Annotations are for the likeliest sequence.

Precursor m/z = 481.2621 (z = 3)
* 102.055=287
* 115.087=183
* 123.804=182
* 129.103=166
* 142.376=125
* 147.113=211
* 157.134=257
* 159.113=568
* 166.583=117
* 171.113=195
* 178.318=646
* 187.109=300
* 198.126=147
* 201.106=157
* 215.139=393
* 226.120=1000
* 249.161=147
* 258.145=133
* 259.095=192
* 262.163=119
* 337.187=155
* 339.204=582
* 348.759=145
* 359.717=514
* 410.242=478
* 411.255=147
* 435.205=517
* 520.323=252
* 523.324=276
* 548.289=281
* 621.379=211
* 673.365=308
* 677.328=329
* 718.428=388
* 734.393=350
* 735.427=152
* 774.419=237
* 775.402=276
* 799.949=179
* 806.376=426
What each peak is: 147.113 = y1 +K, 435.205 = y3 +C[Carbamidomethyl]Q, 548.289 = y4 +I, 677.328 = y5 +E, 806.376 = y6 +E, 410.242 = b4, 523.324 = b5 +I, 129.103 = y1-H2O, 258.145 = y2-NH3, 157.134 = a2, 339.204 = PQI internal, 102.055 = imm(E)
Putative IDs:
- LAPQILEEIC[Carbamidomethyl]QK, probability 99%
Modifications: carbamidomethylation on C10; Theoretical neutral mass: 1440.7647 Da; Error: -0.1 ppm; Explained intensity: 34%; Cleavages seen: 7 of 11; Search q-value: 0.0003; Species: Homo sapiens; Observed mass: 1440.764 Da

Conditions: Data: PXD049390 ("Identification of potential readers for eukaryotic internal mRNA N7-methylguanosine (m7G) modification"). Species sampled: Homo sapiens. The digestion used trypsin. Run on Orbitrap Fusion Lumos.